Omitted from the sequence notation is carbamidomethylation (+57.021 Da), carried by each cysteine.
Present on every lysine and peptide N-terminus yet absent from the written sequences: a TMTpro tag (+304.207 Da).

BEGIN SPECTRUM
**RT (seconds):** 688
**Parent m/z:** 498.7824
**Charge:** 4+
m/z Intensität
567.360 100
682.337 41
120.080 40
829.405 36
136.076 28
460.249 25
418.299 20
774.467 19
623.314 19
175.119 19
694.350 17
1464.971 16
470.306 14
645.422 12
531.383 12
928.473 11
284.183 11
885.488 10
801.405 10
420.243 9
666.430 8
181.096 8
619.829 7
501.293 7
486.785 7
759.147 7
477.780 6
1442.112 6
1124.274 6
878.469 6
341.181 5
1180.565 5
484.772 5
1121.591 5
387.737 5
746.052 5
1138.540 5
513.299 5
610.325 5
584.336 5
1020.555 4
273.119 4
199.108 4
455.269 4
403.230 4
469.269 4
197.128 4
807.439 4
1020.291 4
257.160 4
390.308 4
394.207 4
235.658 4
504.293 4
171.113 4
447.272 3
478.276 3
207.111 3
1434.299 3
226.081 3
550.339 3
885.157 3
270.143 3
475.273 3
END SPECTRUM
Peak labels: 175.119 [y1 +R], 403.230 [y3 +LD], 460.249 [y4 +G], 623.314 [y5 +Y], 694.350 [y6 +A], 807.439 [y7 +I], 878.469 [y8 +A], 1020.555 [y10 +AA], 1121.591 [y11 +T], 418.299 [b1 +I], 531.383 [b2 +I], 645.422 [b3 +N], 774.467 [b4 +E], 273.119 [y2-17], 390.308 [a1], 270.143 [PTA internal], 341.181 [PTAA internal], 136.076 [immonium Y]
Best match: IINEPTAAAIAYGLDR - very strong, 99%
Mods: only the fixed ones | Calculated mass: 1991.1012 Da | Mass error: -0.4 ppm | Explained intensity: 31% | Cleavages seen: 13 of 15 | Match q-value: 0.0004

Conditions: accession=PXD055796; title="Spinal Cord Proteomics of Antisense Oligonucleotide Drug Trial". Derived from Homo sapiens. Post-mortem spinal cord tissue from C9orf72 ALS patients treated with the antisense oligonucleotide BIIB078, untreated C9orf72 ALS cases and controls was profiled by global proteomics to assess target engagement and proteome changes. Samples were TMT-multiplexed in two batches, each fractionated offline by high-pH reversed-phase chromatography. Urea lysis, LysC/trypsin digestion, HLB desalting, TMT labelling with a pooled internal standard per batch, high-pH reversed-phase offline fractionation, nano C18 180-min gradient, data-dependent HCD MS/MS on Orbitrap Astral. Experimental condition: run type: fraction series; material: spinal cord tissue; extract: high-pH reversed-phase peptide fraction; fraction: 86. Proteolysis: trypsin. The peptide ions were fragmented by HCD; the mass spectrometer was Orbitrap Astral.